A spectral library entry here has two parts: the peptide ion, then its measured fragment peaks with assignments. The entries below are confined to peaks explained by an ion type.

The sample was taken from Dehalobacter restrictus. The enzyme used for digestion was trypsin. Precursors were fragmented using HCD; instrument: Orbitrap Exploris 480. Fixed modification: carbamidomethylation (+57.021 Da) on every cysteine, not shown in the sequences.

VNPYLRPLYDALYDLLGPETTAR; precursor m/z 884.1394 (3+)
136.08 23 imm Y
175.12 9 y1
197.09 5 b2-NH3
201.12 5 internal-DL-CO
211.14 5 internal-PL
214.12 18 b2
229.12 6 internal-DL
279.10 7 internal-YD
337.68 5 y6^2
392.18 7 internal-LYD
448.25 8 y4
651.85 5 b11^2
652.35 7 b11^2+i
674.35 40 y6
731.37 100 y7
743.42 6 b6
844.45 35 y8
957.54 12 y9
1072.56 16 y10
1219.14 13 y21^2
1231.65 8 b10
1235.63 10 y11
1302.68 10 b11
1415.77 8 b12
1416.77 8 b12+i
1693.86 5 b14
ID confidence: 0.90

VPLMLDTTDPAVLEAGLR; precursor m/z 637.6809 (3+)
129.07 11 internal-AG
169.10 17 internal-PA
175.12 22 y1
197.13 11 b2
345.22 15 y3
416.26 45 y4
545.30 70 y5
658.39 100 y6
669.36 11 b6
757.46 52 y7
828.49 19 y8
925.55 18 y9
986.49 68 b9
1154.57 17 b11
ID confidence: 0.99

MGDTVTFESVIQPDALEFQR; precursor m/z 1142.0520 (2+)
175.12 8 y1
201.12 4 internal-TV
249.12 5 internal-TF
274.10 6 internal-GDT
303.18 4 y2
304.10 12 b3
373.17 5 internal-GDTV
378.17 5 internal-TFE
387.13 16 b4-H2O
405.14 15 b4
450.25 13 y3
476.22 9 a5
486.20 11 b5-H2O
504.21 9 b5
579.29 8 y4
587.25 8 b6-H2O
605.26 7 b6
692.37 5 y5
734.32 7 b7-H2O
752.33 5 b7
763.41 37 y6
863.36 6 b8-H2O
878.44 5 y7
881.37 5 b8
950.39 9 b9-H2O
958.46 4 y8-NH3
975.49 100 y8
1049.46 6 b10-H2O
1085.54 7 y9-H2O
1086.52 15 y9-NH3
1103.55 43 y9
1216.63 64 y10
1315.70 18 y11
1402.73 36 y12
1531.77 22 y13
1678.84 16 y14
1779.89 19 y15
ID confidence: 0.99